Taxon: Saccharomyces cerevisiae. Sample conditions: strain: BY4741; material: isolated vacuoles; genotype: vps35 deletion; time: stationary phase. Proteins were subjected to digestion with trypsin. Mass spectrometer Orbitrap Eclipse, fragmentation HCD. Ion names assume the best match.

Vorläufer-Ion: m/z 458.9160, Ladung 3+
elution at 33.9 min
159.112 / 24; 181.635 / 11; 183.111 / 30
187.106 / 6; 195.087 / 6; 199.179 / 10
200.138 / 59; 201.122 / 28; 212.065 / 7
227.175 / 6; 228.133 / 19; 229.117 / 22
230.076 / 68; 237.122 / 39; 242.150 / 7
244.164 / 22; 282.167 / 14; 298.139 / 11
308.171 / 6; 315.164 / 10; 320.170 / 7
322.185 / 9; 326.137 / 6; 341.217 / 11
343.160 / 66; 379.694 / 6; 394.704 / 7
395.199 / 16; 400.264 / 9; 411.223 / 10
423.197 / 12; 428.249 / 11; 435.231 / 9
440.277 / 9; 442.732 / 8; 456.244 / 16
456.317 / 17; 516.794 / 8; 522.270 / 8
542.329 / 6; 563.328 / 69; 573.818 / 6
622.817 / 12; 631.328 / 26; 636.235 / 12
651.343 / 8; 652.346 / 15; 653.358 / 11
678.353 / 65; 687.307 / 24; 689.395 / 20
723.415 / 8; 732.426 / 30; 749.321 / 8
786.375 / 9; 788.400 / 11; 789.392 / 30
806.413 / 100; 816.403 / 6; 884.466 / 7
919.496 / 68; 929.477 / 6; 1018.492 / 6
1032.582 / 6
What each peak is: 244.164 = y(2)+, 400.264 = y(3)+, 563.328 = y(4)+, 282.167 = y(4)++, 678.353 = y(5)+, 806.413 = y(6)+, 919.496 = y(7)+, 1032.582 = y(8)+, 516.794 = y(8)++, 573.818 = y(9)++, 631.328 = y(10)++, 229.117 = b(2)+, 343.160 = b(3)+, 456.244 = b(4)+, 788.400 = y(6)-H2O+, 789.392 = y(6)-NH3+, 394.704 = y(6)-H2O++, 395.199 = y(6)-NH3++, 622.817 = y(10)-NH3++, 326.137 = b(3)-NH3+, 201.122 = a(2)+, 315.164 = a(3)+, 428.249 = a(4)+, 199.179 = int. LL-CO, 200.138 = int. NL-CO, 227.175 = int. LL, 228.133 = int. NL, 230.076 = int. DN, 242.150 = int. LQ, 320.170 = int. YR, 341.217 = int. NLL
Proposed sequence: LDNLLQDYRPK
How sure: 0.99
Intensity explained: 67%; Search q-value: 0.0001; From protein: Inner nuclear membrane protein SRC1 (SRC1, Q03707); Protein's organism: Saccharomyces cerevisiae; Measured neutral mass: 1373.726 Da